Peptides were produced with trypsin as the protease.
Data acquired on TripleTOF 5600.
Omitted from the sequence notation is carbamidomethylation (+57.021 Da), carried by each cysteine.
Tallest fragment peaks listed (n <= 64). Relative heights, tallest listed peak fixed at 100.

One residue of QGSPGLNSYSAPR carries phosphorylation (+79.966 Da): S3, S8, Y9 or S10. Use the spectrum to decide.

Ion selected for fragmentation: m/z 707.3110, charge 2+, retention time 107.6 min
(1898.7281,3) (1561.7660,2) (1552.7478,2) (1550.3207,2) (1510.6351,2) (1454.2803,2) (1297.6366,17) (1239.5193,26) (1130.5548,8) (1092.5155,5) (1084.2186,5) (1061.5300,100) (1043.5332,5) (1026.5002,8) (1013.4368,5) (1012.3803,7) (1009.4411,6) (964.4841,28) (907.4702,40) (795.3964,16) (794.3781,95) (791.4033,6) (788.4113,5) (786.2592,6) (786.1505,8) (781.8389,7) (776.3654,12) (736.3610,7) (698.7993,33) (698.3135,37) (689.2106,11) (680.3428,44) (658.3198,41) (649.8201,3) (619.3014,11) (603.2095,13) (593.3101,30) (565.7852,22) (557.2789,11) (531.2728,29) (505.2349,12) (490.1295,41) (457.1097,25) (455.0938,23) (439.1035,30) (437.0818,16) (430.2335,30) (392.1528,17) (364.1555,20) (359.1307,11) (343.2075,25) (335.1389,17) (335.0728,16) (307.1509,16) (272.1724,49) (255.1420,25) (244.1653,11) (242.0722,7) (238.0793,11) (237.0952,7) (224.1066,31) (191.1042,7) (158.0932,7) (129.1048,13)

Ion(s) y6 at 680.3428, y7 at 794.3781 and y10 at 1061.5300: match for S3, no match for S8. Agreement with y6 at 680.3428, y7 at 794.3781 and y10 at 1061.5300 is found for S3 but not for Y9. Ion(s) y6 at 680.3428, y7 at 794.3781 and y10 at 1061.5300: match for S3, no match for S10. It sits on S3: QGS[+79.9663]PGLNSYSAPR.

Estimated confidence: 0.99
Annotation: 272.1724 [y2], 343.2075 [y3], 430.2335 [y4], 593.3101 [y5], 680.3428 [y6], 794.3781 [y7], 907.4702 [y8], 964.4841 [y9], 1061.5300 [y10], 531.2728 [y10 2+], 1239.5193 [b12], 255.1420 [y2-NH3], 776.3654 [y7-H2O], 1043.5332 [y10-H2O], 1130.5548 [y11-H3PO4], 565.7852 [y11-H3PO4 2+], 335.0728 [b3-H2O], 490.1295 [b5-NH3], 603.2095 [b6-NH3], 158.0932 [a2], 658.3198 [precursor-H3PO4 2+], 698.3135 [precursor-H2O 2+], 698.7993 [precursor-NH3 2+]